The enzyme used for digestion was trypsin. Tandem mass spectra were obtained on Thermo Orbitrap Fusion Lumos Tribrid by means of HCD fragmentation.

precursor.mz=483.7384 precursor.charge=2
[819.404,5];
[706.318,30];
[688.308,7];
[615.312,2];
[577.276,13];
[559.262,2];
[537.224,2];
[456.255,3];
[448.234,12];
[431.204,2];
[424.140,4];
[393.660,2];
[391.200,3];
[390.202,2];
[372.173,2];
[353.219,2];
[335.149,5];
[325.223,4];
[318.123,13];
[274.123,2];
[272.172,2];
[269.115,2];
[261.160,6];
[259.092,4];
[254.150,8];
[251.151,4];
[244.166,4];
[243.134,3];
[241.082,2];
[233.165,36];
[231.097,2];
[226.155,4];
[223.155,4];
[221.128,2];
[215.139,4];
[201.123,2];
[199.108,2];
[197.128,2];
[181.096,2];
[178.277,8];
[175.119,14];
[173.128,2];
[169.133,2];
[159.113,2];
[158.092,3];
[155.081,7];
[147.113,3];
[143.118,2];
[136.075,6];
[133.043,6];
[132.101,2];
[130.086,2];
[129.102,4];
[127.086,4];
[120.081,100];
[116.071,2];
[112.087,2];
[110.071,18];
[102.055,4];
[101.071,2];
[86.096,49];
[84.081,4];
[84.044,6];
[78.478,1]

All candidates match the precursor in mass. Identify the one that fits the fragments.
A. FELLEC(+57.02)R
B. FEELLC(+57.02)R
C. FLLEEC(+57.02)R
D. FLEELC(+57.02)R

Final answer: D, FLEELC(+57.02)R. Counting the matched b and y ions gives 5 for A, 4 for B, 5 for C and 8 for D.

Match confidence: 99%
Fragment annotation:
m/z 120.081: imm. F
m/z 86.096: imm. L/I
m/z 233.165: a2
m/z 706.318: y5
m/z 175.119: y1
m/z 577.276: y4
m/z 318.123: y2-NH3
m/z 448.234: y3
m/z 688.308: y5-H2O
m/z 84.044: imm. E-H2O
m/z 261.160: b2
m/z 133.043: imm. C(cam)
m/z 335.149: y2
m/z 819.404: y6
m/z 102.055: imm. E
m/z 259.092: EE internal
m/z 215.139: LE-CO internal
m/z 243.134: LE internal
m/z 158.092: y1-NH3
m/z 431.204: y3-NH3
m/z 241.082: EE-H2O internal
m/z 372.173: LEE internal
m/z 390.202: b3
m/z 559.262: y4-H2O
m/z 231.097: EE-CO internal
m/z 112.087: imm. R-NH3
m/z 274.123: LC(+57.02) internal